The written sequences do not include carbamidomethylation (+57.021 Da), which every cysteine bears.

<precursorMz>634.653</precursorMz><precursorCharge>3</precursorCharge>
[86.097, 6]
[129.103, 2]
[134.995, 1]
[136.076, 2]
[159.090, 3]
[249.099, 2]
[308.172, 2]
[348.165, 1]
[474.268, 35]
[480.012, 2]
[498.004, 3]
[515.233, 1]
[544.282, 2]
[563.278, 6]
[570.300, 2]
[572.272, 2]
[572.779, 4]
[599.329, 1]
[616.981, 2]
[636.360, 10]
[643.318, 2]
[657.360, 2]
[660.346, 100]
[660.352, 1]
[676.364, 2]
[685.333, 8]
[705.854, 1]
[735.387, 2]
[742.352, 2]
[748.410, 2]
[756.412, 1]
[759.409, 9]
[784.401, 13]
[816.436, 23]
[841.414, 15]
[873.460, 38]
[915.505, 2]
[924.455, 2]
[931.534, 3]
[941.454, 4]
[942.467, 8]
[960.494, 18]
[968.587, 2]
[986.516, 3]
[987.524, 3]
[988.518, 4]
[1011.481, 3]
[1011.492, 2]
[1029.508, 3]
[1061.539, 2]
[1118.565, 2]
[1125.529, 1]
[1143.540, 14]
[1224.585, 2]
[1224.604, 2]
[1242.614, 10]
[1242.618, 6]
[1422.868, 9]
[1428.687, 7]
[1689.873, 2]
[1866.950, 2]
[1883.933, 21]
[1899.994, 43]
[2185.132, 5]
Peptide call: GLHYVDVGTSGGVWGLER
Match confidence: 99%
Share of listed intensity explained: 68%
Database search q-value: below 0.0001
Observed mass: 1900.937 Da
Residues whose order the peaks leave open: G1-H3, Y4-V5, G15-R18
Peaks accounted for: 86.097: L/I immonium, 136.076: Y immonium, 159.090: W immonium, 308.172: b3, 474.268: y4, 563.278: b12-18^2+, 570.300: b5, 572.272: b12^2+, 643.318: y5-17, 660.346: y5, 685.333: b6, 705.854: b14-18^2+, 759.409: y6, 784.401: b7, 816.436: y7, 841.414: b8, 873.460: y8, 924.455: b9-18, 942.467: b9, 960.494: y9, 1011.492: b10-18, 1029.508: b10, 1061.539: y10, 1118.565: y11, 1125.529: b12-18, 1143.540: b12, 1224.604: b13-18, 1242.614: b13, 1428.687: b14

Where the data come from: Sampled organism(s): Pseudomonas fluorescens. Sample details: material: cells; medium: BHI broth; time: 24 h growth; extract: whole-cell lysate, tryptic digest. The protein sample was treated with trypsin for digestion. What were the spectra measured on? TripleTOF 6600.